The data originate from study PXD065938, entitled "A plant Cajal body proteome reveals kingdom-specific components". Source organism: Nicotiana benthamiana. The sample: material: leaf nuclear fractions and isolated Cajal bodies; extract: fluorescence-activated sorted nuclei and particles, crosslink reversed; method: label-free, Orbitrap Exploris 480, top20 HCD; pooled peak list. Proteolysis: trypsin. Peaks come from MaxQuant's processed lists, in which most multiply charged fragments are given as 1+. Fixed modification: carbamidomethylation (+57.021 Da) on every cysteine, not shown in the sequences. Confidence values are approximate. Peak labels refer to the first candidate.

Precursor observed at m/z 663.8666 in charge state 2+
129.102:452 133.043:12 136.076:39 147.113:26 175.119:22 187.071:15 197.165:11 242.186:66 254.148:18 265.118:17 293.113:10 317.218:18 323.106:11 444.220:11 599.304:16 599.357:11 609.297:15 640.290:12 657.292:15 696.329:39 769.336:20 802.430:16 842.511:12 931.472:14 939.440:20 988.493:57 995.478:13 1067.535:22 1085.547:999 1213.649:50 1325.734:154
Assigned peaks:
| m/z | ion |
|---|---|
| 147.113 | y1 |
| 317.218 | y3 |
| 802.430 | y7 |
| 931.472 | y8 |
| 988.493 | y9 |
| 1085.547 | y10 |
| 1213.649 | y11 |
| 242.186 | b2 |
| 1067.535 | b10 |
| 129.102 | y1-18 |
| 187.071 | int. GE |
| 640.290 | int. PGENEI |
First choice: LKPGENEIEGLK
ID confidence: confident, 99%
Chemical formula: C58H99N15O20; Monoisotopic mass: 1325.7191 Da; Precursor error: -0.3 ppm; Bond coverage: 8 of 11; Precursor neutral mass: 1325.719 Da